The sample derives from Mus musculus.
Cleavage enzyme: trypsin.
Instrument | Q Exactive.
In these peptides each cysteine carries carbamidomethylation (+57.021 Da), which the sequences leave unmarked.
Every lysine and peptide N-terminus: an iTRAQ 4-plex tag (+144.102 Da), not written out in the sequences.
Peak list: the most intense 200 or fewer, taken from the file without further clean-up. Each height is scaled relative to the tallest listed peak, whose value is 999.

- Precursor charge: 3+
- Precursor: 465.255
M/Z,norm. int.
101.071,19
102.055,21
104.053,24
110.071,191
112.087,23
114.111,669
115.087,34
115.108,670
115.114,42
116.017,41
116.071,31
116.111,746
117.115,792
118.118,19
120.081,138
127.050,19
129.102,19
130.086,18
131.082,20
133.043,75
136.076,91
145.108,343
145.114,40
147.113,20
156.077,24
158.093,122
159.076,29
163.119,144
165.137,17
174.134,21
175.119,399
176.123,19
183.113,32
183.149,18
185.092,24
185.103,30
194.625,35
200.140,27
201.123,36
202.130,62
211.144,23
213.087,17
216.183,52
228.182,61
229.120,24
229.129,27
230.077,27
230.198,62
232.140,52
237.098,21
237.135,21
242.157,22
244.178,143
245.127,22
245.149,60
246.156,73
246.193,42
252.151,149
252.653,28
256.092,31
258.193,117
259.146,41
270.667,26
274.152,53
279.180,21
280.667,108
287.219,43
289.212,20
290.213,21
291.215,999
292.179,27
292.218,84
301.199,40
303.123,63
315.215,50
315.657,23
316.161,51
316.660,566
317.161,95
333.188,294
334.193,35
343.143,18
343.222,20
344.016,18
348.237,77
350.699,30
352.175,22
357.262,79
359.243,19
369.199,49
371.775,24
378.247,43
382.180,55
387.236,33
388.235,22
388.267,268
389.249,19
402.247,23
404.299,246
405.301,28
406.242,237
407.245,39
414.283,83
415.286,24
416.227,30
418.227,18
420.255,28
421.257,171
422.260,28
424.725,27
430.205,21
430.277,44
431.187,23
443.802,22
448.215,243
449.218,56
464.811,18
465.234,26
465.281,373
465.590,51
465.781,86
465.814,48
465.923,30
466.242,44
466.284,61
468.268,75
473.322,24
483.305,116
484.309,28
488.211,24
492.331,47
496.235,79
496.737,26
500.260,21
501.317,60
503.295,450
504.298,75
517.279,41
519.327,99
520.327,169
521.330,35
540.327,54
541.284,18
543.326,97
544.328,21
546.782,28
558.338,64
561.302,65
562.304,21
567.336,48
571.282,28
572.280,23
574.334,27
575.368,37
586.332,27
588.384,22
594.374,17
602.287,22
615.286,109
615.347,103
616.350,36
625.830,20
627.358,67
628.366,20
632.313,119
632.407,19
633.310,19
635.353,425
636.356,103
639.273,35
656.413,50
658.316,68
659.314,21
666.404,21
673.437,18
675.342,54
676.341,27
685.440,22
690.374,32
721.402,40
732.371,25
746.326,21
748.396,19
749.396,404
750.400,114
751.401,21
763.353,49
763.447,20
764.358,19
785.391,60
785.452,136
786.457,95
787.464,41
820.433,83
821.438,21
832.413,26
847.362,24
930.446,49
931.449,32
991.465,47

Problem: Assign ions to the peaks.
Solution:
reporter ion: 114.111
reporter ion: 115.108
reporter ion: 115.114
reporter ion: 116.111
reporter ion: 117.115
reporter ion isotope: 118.118
Y immonium: 136.076
cleaved tag: 145.108
a1: 230.198
y3 2+: 252.151
y3 2+ isotope: 252.653
b1: 258.193
y1: 291.215
y1 isotope: 292.218
y2: 406.242
y2 isotope: 407.245
b2: 421.257
b2 isotope: 422.260
a3: 492.331
y3: 503.295
y3 isotope: 504.298
b3: 520.327
b3 isotope: 521.330
y4: 574.334
y5-H2O: 627.358
y5-H2O isotope: 628.366
b4: 635.353
b4 isotope: 636.356
a5: 721.402
b5-NH3: 732.371
b5: 749.396
b5 isotope: 750.400
b5 2nd isotope: 751.401
b6: 820.433
b6 isotope: 821.438

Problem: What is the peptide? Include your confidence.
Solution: {"IYVDNAAPDK": 0.99}

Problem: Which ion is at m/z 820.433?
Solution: Ion b6 is the peak at m/z 820.433: the first 6 residues (IYVDNA), charge 1+.

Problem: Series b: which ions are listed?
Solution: b1, b2, b3, b4, b5 and b6.